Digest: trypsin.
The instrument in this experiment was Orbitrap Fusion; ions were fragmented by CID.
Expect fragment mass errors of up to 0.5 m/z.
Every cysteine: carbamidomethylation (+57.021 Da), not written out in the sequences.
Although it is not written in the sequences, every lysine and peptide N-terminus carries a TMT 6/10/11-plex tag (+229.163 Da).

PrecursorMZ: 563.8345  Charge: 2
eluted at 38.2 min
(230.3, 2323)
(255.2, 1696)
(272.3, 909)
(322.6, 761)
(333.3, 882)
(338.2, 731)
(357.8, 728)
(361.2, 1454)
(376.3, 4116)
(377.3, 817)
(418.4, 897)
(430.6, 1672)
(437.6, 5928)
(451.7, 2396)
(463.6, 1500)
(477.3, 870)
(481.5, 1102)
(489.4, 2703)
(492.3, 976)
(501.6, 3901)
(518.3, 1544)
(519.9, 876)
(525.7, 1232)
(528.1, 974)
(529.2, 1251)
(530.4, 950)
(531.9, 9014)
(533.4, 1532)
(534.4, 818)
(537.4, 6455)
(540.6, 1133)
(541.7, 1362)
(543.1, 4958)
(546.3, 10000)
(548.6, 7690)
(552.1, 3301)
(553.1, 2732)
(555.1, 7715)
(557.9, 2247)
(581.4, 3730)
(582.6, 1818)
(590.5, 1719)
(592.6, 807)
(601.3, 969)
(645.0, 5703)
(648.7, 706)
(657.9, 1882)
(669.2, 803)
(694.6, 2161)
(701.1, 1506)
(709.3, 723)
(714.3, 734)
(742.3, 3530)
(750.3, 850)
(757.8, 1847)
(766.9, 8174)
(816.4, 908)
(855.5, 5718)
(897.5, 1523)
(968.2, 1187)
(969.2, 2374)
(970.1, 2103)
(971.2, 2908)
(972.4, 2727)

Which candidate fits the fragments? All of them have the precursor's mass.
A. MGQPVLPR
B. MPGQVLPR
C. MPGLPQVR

Candidate A, MGQPVLPR. Matches among the b and y ions: 9 for A, 6 for B and 3 for C.

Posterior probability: 0.99
Peaks accounted for: 272.3: y2, 581.4: y5, 361.2: b1, 418.4: b2, 546.3: b3, 742.3: b5, 855.5: b6, 255.2: y2-NH3, 333.3: a1, 518.3: a3, 714.3: a5, 555.1: parent-H2O²⁺, 582.6: y5 isotope